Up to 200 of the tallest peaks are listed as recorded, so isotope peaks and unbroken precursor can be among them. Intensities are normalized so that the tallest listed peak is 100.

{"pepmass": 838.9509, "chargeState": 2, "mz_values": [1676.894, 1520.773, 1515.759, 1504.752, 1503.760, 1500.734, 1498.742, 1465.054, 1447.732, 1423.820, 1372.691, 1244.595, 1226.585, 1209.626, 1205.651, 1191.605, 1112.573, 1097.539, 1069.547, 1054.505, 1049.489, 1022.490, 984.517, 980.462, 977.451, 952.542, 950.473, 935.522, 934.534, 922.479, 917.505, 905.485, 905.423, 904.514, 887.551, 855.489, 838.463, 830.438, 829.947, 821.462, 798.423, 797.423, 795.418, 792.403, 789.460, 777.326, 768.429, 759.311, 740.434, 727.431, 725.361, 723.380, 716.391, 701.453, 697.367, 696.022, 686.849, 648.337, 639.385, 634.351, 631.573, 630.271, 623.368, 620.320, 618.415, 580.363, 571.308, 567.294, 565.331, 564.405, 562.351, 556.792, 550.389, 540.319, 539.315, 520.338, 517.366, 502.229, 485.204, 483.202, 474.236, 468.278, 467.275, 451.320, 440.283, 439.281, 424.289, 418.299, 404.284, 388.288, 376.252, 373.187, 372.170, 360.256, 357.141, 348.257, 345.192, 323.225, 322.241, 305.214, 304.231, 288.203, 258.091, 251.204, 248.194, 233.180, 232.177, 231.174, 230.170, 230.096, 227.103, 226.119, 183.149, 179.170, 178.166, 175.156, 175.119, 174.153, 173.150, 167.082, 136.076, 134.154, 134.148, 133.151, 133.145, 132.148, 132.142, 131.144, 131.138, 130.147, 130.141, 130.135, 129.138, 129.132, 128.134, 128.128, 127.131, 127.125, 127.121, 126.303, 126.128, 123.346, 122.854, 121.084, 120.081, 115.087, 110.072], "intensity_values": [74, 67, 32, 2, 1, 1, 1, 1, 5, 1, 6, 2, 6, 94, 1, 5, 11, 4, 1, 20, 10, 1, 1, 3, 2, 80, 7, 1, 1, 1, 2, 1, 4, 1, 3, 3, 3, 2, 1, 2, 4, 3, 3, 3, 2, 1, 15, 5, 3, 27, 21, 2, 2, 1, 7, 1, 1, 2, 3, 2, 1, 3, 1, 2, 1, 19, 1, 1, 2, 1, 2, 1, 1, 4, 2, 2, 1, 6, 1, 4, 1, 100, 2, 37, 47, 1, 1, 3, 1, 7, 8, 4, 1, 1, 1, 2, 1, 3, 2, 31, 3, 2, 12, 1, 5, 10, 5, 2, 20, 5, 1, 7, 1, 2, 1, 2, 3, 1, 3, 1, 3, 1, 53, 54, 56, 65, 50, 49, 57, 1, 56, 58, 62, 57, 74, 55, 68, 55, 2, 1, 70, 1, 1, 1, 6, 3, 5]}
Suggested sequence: [TMTpro]-YPC[Carbamidomethyl]PQFEK[TMTpro] (99%)
Formula: C65[13C]14H119N13[15N]4O20S
Calculated mass: 1675.8889 Da
Precursor error: -1.0 ppm
Intensity explained: 82%
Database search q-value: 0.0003
Protein: Cytochrome b-c1 complex subunit 1, mitochondrial (LOC103055348, A0A9F2MWI5)
Protein positions: 105-112
Precursor neutral mass: 1675.887 Da
Residues whose order the peaks leave open: none
Peak annotations: 120.081 [imm(F)] | 121.084 [imm(F) isotope] | 126.128 [tag reporter] | 127.121 [tag reporter] | 127.125 [tag reporter] | 127.131 [tag reporter] | 128.128 [tag reporter] | 128.134 [tag reporter] | 129.132 [tag reporter] | 129.138 [tag reporter] | 130.135 [tag reporter] | 130.141 [tag reporter] | 130.147 [tag reporter] | 131.138 [tag reporter] | 131.144 [tag reporter] | 132.142 [tag reporter] | 132.148 [tag reporter] | 133.145 [tag reporter] | 133.151 [tag reporter] | 134.148 [tag reporter] | 134.154 [tag reporter] | 136.076 [imm(Y)] | 226.119 [internal PQ] | 230.096 [internal PC[Carbamidomethyl]-CO] | 258.091 [internal PC[Carbamidomethyl]] | 305.214 [whole tag] | 373.187 [internal PQF] | 440.283 [a1] | 451.320 [y1] | 468.278 [b1] | 483.202 [internal PC[Carbamidomethyl]PQ] | 502.229 [internal PQFE] | 556.792 [y6++] | 562.351 [y2-H2O] | 565.331 [b2] | 580.363 [y2] | 630.271 [internal PC[Carbamidomethyl]PQF] | 697.367 [a3] | 725.361 [b3] | 727.431 [y3] | 759.311 [internal PC[Carbamidomethyl]PQFE] | 829.947 [precursor-H2O++] | 830.438 [precursor-NH3++] | 855.489 [y4] | 922.479 [a5] | 934.534 [y5-H2O] | 935.522 [y5-NH3] | 950.473 [b5] | 952.542 [y5] | 1069.547 [a6] | 1097.539 [b6] | 1112.573 [y6] | 1191.605 [y7-H2O] | 1209.626 [y7] | 1226.585 [b7] | 1676.894 [precursor]

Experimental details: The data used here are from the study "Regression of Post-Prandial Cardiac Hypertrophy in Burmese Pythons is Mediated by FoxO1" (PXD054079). Species sampled: Python bivittatus. Conditions of this sample: material: heart ventricle tissue; mixed: pooled feeding timepoints (TMT multiplex). The proteins underwent trypsin digestion. Measurements were performed with Q Exactive HF-X as the instrument. Multiply charged fragments may be listed at their singly charged m/z, since the data were charge-deconvoluted.